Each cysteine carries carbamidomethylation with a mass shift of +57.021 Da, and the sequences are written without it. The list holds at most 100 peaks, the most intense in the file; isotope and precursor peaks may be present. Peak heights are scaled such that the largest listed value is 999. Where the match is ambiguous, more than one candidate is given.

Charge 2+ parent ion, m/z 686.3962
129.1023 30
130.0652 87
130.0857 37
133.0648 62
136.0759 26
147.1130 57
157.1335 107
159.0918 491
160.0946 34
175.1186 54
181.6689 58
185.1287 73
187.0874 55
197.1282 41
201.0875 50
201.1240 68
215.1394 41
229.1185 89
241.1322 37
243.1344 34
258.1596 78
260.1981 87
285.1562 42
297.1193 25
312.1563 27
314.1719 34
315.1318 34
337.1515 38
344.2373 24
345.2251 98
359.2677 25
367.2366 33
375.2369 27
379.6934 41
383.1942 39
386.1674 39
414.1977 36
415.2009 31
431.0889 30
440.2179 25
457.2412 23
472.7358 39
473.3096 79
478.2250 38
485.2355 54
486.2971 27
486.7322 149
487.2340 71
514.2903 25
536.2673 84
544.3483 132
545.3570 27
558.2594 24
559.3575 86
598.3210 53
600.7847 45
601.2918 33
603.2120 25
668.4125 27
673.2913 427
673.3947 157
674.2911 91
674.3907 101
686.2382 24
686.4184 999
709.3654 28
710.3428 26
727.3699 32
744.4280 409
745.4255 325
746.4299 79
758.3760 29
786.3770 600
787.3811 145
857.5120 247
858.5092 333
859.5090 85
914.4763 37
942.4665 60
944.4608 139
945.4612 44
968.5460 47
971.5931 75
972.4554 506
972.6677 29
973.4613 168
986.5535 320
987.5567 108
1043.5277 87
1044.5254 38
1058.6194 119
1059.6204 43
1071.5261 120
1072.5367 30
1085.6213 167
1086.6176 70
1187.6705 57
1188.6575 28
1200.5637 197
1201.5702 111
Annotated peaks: 175.12 (y1 +R), 375.24 (y3 +VT), 559.36 (y5 +AL), 858.51 (y8 +LAD), 971.59 (y9 +L), 486.30 (y9 2+), 1058.62 (y10 +S), 1187.67 (y11 +E), 185.13 (b2 +AL), 314.17 (b3 +E), 514.29 (b5 +SL), 258.16 (y2-H2O), 383.19 (b4-H2O), 157.13 (a2), 859.51 (y8 iso1), 1059.62 (y10 iso1)
Candidate peptides:
1. ALESLLADALVTR (prob. 99%)
Formula: C60H106N16O20; Theoretical neutral mass: 1370.7769 Da; Error: +0.7 ppm; Explained intensity: 12%; Cleavages seen: 7 of 12; From protein: Adenine DNA glycosylase (mutY, P9WQ09); Neutral mass: 1370.778 Da
Another precursor seems to contribute: TREGNDLWVELAEANVLK [z=3] - 147.11 (y1), 260.20 (y2), 359.27 (y3), 473.31 (y4), 544.35 (y5), 673.29 (b6), 673.39 (y6), 744.43 (y7), 786.38 (b7), 857.51 (y8), 972.46 (b8), 986.55 (y9), 1071.53 (b9), 1085.62 (y10), 1200.56 (b10)

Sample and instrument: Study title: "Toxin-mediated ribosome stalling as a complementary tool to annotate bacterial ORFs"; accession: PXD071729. The sample was sourced from Mycobacterium tuberculosis H37Rv. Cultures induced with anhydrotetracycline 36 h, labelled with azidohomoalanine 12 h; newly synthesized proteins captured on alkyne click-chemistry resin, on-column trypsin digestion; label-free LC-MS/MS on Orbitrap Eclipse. Proteins were digested with trypsin. The data come from Orbitrap Eclipse.